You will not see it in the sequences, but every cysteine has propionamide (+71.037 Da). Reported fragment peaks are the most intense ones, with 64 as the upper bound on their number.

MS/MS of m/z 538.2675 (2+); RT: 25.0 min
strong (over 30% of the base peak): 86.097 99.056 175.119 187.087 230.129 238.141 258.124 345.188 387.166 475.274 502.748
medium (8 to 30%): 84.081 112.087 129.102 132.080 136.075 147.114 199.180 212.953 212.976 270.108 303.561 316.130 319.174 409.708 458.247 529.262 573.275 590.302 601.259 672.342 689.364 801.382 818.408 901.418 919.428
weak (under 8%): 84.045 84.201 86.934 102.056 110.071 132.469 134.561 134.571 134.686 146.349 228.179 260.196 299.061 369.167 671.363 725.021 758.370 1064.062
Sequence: AWEVDSGRR (prob. 0.99)
Calculated monoisotopic mass: 1074.5207 Da
Precursor mass error: -0.2 ppm
Backbone bonds with an ion: 6 of 8
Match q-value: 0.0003
Organism: Bos taurus
Neutral mass: 1074.520 Da
Order not shown by the fragments: S6-R8
Labelled peaks:
175.119: y_1 +R
475.274: y_4 +SGR
238.141: y_4²⁺
590.302: y_5 +D
689.364: y_6 +V
345.188: y_6²⁺
818.408: y_7 +E
409.708: y_7²⁺
502.748: y_8²⁺ +W
258.124: b_2 +AW
387.166: b_3 +E
601.259: b_5 +VD
901.418: b_8 +SGR
458.247: y_4-NH3
573.275: y_5-NH3
671.363: y_6-H2O
672.342: y_6-NH3
801.382: y_7-NH3
230.129: a_2
529.262: precursor-H2O²⁺
316.130: internal WE
84.045: E-H2O immonium
102.056: E immonium
112.087: R-NH3 immonium

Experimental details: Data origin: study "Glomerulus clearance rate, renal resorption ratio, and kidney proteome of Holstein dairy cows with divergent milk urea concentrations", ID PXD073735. The sample was prepared from Bos taurus. Sample details: strain: German Holstein; material: kidney cortex and medulla; medium: total mixed ration, 15% crude protein. Digestion protease: trypsin. Analysis was carried out on Q Exactive HF.